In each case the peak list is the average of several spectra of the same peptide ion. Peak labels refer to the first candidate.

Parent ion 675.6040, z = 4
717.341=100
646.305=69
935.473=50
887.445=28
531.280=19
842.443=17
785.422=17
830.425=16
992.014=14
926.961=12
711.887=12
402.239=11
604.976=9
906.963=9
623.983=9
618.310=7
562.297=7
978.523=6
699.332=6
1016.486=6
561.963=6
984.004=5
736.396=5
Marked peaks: 402.239 = y3+ +LNR, 531.280 = y4+ +E, 646.305 = y5+ +D, 717.341 = y6+ +A, 830.425 = y7+ +L, 887.445 = y8+ +G, 1016.486 = y9+ +E, 736.396 = b6+, 711.887 = b12++, 785.422 = b13++ +F, 842.443 = b14++ +N, 561.963 = b14+++, 906.963 = b15++ +E, 604.976 = b15+++, 935.473 = b16++ +G, 623.983 = b16+++, 992.014 = b17++ +L, 699.332 = y6-H2O+, 926.961 = b16-NH3++, 562.297 = b14+++ 13C
Best hit: VPKPWQNKPLSFFNEGLADELNR
ID confidence: 0.99
Chemical formula: C124H187N33O35
Theoretical neutral mass: 2698.3867 Da
Explained intensity: 96%
Cleavages seen: 10 of 22
Order taken from the database: V1-Q6, N7-F12, L21-R23

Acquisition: organism=Zea mays. Dissociation method: CID.